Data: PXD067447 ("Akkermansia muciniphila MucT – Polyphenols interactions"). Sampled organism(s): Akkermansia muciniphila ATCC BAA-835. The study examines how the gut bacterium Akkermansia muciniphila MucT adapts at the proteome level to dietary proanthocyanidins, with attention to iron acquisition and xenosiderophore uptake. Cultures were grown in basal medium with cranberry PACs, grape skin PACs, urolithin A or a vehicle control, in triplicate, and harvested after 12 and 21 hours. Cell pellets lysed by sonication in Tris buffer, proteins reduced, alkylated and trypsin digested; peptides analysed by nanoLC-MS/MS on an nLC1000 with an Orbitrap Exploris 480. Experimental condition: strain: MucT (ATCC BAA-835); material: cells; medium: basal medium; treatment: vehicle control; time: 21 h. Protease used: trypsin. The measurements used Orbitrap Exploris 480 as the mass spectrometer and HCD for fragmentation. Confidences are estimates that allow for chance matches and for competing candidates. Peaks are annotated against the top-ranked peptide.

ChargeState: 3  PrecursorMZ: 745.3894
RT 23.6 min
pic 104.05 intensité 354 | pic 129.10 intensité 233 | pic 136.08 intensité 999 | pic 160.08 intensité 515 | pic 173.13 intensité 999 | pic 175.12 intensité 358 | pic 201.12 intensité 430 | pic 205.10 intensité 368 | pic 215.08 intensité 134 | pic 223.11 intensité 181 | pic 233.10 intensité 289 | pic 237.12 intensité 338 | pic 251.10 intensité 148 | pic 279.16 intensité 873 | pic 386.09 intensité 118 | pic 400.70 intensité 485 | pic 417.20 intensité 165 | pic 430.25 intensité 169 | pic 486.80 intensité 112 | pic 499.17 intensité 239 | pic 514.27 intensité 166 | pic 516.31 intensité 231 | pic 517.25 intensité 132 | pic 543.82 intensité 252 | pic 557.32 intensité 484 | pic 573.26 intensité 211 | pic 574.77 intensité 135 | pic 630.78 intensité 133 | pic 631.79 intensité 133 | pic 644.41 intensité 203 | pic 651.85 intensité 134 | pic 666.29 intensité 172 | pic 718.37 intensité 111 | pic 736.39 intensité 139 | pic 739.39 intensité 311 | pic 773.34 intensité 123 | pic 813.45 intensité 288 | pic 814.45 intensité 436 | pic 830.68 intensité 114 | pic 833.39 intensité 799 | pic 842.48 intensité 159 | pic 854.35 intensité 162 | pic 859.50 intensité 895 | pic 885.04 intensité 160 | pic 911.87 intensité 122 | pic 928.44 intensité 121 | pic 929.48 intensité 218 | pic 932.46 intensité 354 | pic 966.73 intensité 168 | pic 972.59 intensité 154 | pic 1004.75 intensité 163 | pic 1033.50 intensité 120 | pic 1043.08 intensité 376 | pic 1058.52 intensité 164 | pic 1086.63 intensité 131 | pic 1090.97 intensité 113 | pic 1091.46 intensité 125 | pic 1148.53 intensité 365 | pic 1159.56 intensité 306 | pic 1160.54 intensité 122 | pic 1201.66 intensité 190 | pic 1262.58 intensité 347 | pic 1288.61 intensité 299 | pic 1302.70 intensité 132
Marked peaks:
  175.12 y1
  516.31 y4
  644.41 y5
  859.50 y7
  430.25 y7²⁺
  972.59 y8
  486.80 y8²⁺
  1086.63 y9
  543.82 y9²⁺
  1201.66 y10
  1302.70 y11
  651.85 y11²⁺
  514.27 b5
  718.37 b7
  833.39 b8
  417.20 b8²⁺
  932.46 b9
  1033.50 b10
  1148.53 b11
  574.77 b11²⁺
  1262.58 b12
  631.79 b12²⁺
  842.48 y7-NH3
  739.39 prec-H2O³⁺
Top candidate: TRAGQFGDVTDNINTKEIVR (confident)
Mods: none | Elemental formula: C94H156N30O33 | Calculated mass: 2233.1451 Da | Precursor mass error: +0.6 ppm | Intensity explained: 35% | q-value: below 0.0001 | Source protein: 2-isopropylmalate synthase (leuA, B2ULC1) | Location: 251-270 | Organism: Akkermansia muciniphila | Precursor neutral mass: 2233.146 Da